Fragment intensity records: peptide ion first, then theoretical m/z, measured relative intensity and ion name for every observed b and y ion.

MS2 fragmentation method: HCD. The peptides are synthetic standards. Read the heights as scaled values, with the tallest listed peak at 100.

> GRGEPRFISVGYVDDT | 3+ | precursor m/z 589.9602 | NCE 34
120.066 24 y1
214.130 4 b2
235.092 14 y2
327.178 4 b6^2+
350.119 2 y3
400.194 21 b4
400.712 2 b7^2+
457.254 3 b8^2+
500.770 10 b9^2+
550.304 8 b10^2+
578.815 70 b11^2+
636.317 2 y11^2+
660.346 100 b12^2+
709.881 20 b13^2+
767.394 53 b14^2+
824.908 29 b15^2+
1156.622 2 b11
1319.686 1 b12

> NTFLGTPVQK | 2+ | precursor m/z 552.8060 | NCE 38
147.113 33 y1
216.098 41 b2
275.171 42 y2
363.166 32 b3
374.240 9 y3
471.293 100 y4
572.340 11 y5
629.362 49 y6
742.446 38 y7
889.514 12 y8

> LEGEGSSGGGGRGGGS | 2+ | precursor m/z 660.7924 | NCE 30
163.071 2 y2
243.134 62 b2
277.114 1 y4
300.155 22 b3
374.670 2 y10^2+
418.186 2 y11^2+
429.198 14 b4
433.215 2 y5
446.697 5 y12^2+
486.219 3 b5
490.237 8 y6
511.218 2 y13^2+
539.729 31 y14^2+
547.258 13 y7
573.251 2 b6
579.760 2 b14^2+
604.280 31 y8
608.271 3 b15^2+
661.301 100 y9
717.305 2 b8
748.333 60 y10
835.365 29 y11
892.387 83 y12
1021.429 13 y13
1044.470 2 b12
1078.451 78 y14
1207.493 9 y15

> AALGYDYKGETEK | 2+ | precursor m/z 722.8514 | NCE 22
143.081 3 b2
147.113 9 y1
256.166 9 b3
276.155 2 y2
313.187 10 b4
377.203 15 y3
476.250 10 b5
563.267 17 y5
566.761 3 y9^2+
591.277 14 b6
595.272 40 y10^2+
651.814 100 y11^2+
687.333 11 y12^2+
691.362 5 y6
854.425 19 y7
969.452 24 y8
1068.500 13 b10
1132.516 17 y9
1169.547 4 b11
1189.537 30 y10
1298.590 9 b12
1302.621 4 y11

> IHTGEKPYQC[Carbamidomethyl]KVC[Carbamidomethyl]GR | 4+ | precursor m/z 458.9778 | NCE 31
175.119 4 y1
232.140 9 y2
246.123 6 y4^2+
251.150 65 b2
310.171 2 y5^2+
352.198 7 b3
389.851 47 y9^3+
390.186 34 y6^2+
392.171 57 y3
432.550 5 y10^3+
448.224 2 b11^3+
454.215 12 y7^2+
481.247 2 b12^3+
491.239 50 y4
494.571 17 y12^3+
527.769 3 b9^2+
528.254 90 y13^3+
535.747 33 y8^2+
538.262 7 b5
573.940 19 y14^3+
584.273 100 y9^2+
619.334 19 y5
648.321 18 y10^2+
712.842 4 y11^2+
741.353 13 y12^2+
779.365 24 y6
791.877 6 y13^2+
907.424 12 y7
1070.487 3 y8
1167.540 6 y9

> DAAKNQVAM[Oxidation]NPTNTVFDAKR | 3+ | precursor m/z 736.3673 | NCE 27
175.119 32 y1
187.071 21 b2
258.108 5 b3
303.214 5 y2
364.190 11 b7^2+
374.251 26 y3
386.203 11 b4
399.709 32 b8^2+
418.735 5 y7^2+
473.227 21 b9^2+
475.756 5 y8^2+
489.278 16 y4
500.246 11 b5
530.248 26 b10^2+
574.807 100 y10^2+
628.305 37 b6
629.298 16 b12^2+
631.828 26 y11^2+
636.346 95 y5
686.320 5 b13^2+
705.346 16 y12^2+
727.373 68 b7
735.415 42 y6
740.864 37 y13^2+
790.398 5 y14^2+
798.410 42 b8
836.462 58 y7
911.449 26 y16^2+
945.446 26 b9
950.505 84 y8
975.497 11 y17^2+
1011.015 11 y18^2+
1051.553 26 y9
1059.489 47 b10
1148.606 68 y10
1262.649 21 y11

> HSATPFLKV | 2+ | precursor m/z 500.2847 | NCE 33
118.086 33 y1
225.098 29 b2
246.181 55 y2
247.622 4 b5^2+
296.135 12 b3
359.265 7 y3
377.698 3 b7^2+
397.183 44 b4
441.745 5 b8^2+
494.236 3 b5
506.334 2 y4
603.386 12 y5
641.304 54 b6
704.434 2 y6
754.388 100 b7
775.471 5 y7
862.503 15 y8

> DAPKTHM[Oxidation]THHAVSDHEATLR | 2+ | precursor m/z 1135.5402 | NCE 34
175.119 20 y1
284.124 2 b3
288.203 5 y2
389.251 6 y3
412.219 2 b4
460.288 23 y4
513.267 10 b5
589.330 7 y5
650.326 6 b6
686.839 2 y12^2+
715.336 2 b13^2+
726.389 100 y6
737.363 2 y13^2+
797.361 3 b7
810.881 2 y14^2+
841.416 7 y7
879.410 8 y15^2+
928.448 21 y8
929.934 9 y16^2+
993.982 2 y17^2+
1027.517 24 y9
1035.468 5 b9
1042.508 15 y18^2+
1078.027 19 y19^2+
1098.554 36 y10
1172.527 3 b10
1235.613 37 y11
1243.564 2 b11
1342.632 2 b12
1372.672 21 y12
1473.719 12 y13
1544.691 5 b14
1620.755 2 y14
1757.814 2 y15

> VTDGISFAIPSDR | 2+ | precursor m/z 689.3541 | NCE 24
175.119 4 y1
201.123 11 b2
316.150 3 b3
373.172 17 b4
377.178 2 y3
474.231 100 y4
486.256 20 b5
573.288 4 b6
587.315 21 y5
639.820 2 y12^2+
658.352 30 y6
720.356 3 b7
791.393 11 b8
805.420 27 y7
892.452 88 y8
904.477 9 b9
1005.536 5 y9
1062.558 7 y10
1177.585 13 y11
1278.632 1 y12

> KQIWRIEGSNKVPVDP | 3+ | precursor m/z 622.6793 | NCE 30
116.071 85 y1
231.098 76 y2
330.166 10 y3
370.245 14 b3
427.219 58 y4
428.232 13 y8^2+
606.828 14 b10^2+
670.875 63 b11^2+
720.410 100 b12^2+
748.896 15 y13^2+
768.936 15 b13^2+
805.438 30 y14^2+
818.470 30 b14^2+
869.468 20 y15^2+
875.984 63 b15^2+

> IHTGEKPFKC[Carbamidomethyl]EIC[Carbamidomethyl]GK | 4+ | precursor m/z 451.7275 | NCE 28
147.113 5 y1
204.134 9 y2
251.150 52 b2
333.682 2 b6^2+
352.198 8 b3
364.165 28 y3
380.184 49 y9^3+
383.665 5 y6^2+
400.206 2 b10^3+
409.219 2 b4
443.220 6 b11^3+
477.249 16 y4
480.915 2 b12^3+
484.904 9 y12^3+
518.587 77 y13^3+
519.790 3 b9^2+
521.246 16 y8^2+
534.259 2 b13^3+
538.262 17 b5
553.266 7 b14^3+
564.273 84 y14^3+
569.773 100 y9^2+
606.292 11 y5
633.820 6 y10^2+
664.327 5 b11^2+
666.357 6 b6
698.342 3 y11^2+
726.852 11 y12^2+
766.322 20 y6
777.376 10 y13^2+
894.417 9 y7
1041.486 3 y8
1138.538 3 y9

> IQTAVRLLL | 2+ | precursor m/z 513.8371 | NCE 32
132.102 4 y1
242.150 21 b2
245.186 2 y2
343.198 3 b3
448.290 17 b8^2+
514.371 6 y4
613.440 8 y5
669.404 3 b6
684.477 20 y6
782.488 3 b7
785.524 100 y7
895.572 6 b8
913.583 11 y8

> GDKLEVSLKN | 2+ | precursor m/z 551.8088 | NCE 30
133.061 100 y1
261.156 42 y2
301.151 8 b3
374.240 10 y3
414.235 32 b4
461.272 24 y4
465.785 37 y8^2+
485.782 8 b9^2+
560.340 16 y5
642.346 23 b6
689.383 33 y6
729.378 15 b7
802.467 34 y7
842.462 40 b8
970.557 7 b9

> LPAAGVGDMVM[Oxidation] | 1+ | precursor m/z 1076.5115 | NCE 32
166.053 38 y1
211.144 22 b2
265.122 66 y2
282.181 32 b3
353.218 34 b4
396.162 20 y3
410.240 48 b5
509.308 84 b6
511.189 8 y4
566.330 18 b7
667.279 13 y6
681.357 100 b8
724.300 38 y7
795.338 27 y8
812.397 63 b9
911.466 45 b10
963.427 35 y10